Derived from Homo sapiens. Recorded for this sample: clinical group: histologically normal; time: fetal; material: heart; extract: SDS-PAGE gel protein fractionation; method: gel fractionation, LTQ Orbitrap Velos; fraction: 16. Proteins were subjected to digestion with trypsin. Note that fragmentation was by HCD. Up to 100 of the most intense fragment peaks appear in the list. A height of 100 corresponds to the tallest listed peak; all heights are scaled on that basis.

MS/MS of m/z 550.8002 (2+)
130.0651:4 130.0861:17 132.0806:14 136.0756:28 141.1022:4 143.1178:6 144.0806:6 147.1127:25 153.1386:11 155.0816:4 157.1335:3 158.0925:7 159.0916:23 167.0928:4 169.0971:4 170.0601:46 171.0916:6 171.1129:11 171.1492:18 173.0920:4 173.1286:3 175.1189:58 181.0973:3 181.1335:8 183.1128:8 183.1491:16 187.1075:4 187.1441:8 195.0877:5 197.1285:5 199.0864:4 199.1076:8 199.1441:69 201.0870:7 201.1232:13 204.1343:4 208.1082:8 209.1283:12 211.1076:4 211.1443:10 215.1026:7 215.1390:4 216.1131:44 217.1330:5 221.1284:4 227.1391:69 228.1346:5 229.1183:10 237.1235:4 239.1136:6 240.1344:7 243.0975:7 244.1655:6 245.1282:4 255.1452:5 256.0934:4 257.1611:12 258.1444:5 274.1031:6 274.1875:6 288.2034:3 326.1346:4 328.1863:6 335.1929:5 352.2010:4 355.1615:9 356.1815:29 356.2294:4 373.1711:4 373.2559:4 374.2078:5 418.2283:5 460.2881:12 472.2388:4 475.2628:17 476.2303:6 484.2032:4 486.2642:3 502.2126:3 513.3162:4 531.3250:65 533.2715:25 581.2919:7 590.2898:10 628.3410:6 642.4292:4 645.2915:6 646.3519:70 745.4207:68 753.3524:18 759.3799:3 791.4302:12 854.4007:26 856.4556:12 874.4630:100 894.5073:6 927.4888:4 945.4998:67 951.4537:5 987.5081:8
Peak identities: 158.09 (y1-NH3); 169.10 (internal SV-H2O); 173.09 (internal AE-CO); 175.12 (y1); 187.11 (internal SV); 199.14 (a2); 201.09 (internal AE); 201.12 (internal EV-CO); 209.13 (b2-H2O); 211.11 (internal EV-H2O); 215.10 (internal VD); 227.14 (b2); 229.12 (internal EV); 240.13 (internal ASV-H2O); 256.09 (internal DAS-H2O); 257.16 (y2-NH3); 258.14 (internal ASV); 274.10 (internal DAS); 274.19 (y2); 328.19 (a3); 356.18 (b3); 356.23 (y3-NH3); 373.17 (internal VDAS); 373.26 (y3); 460.29 (y4); 513.32 (y5-H2O); 531.33 (y5); 628.34 (y6-H2O); 646.35 (y6); 745.42 (y7); 856.46 (y8-H2O); 874.46 (y8); 927.49 (y9-H2O); 945.50 (y9)
Putative IDs:
* [Acetyl]-IAEVDASVVR (99%)
Molecular formula: C47H81N13O17
Calculated mass: 1099.5873 Da
Share of listed intensity explained: 55%
Source protein: Cytochrome b-c1 complex subunit 1, mitochondrial (UQCRC1, P31930)
Organism: Homo sapiens
Measured neutral mass: 1099.586 Da